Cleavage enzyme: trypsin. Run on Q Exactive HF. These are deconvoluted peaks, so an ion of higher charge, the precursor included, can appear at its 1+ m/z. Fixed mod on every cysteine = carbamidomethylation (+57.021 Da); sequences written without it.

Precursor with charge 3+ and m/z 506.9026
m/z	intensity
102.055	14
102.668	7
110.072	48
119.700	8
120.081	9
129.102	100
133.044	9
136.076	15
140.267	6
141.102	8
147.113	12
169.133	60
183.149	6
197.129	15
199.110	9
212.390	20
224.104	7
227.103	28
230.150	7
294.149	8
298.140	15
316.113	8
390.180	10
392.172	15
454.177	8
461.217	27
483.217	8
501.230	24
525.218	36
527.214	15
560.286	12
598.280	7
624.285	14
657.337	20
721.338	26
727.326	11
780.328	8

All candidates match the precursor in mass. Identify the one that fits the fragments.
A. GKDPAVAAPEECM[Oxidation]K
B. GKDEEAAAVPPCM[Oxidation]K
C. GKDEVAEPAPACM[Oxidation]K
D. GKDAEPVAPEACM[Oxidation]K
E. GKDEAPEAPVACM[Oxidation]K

It's E: GKDEAPEAPVACM[Oxidation]K.

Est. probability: 0.99
Annotated peaks: 129.10 = y1-18, 525.22 = y4, 461.22 = y8^2, 721.34 = y6, 501.23 = b5, 657.34 = y6-64, 298.14 = internal EAP, 624.29 = y5, 102.06 = Imm-E, 560.29 = y5-64, 147.11 = y1, 727.33 = b7, 390.18 = y3-64, 133.04 = Imm-C(cam), 483.22 = b5-18, 316.11 = internal DEA, 454.18 = y3, 294.15 = y2, 598.28 = b6, 230.15 = y2-64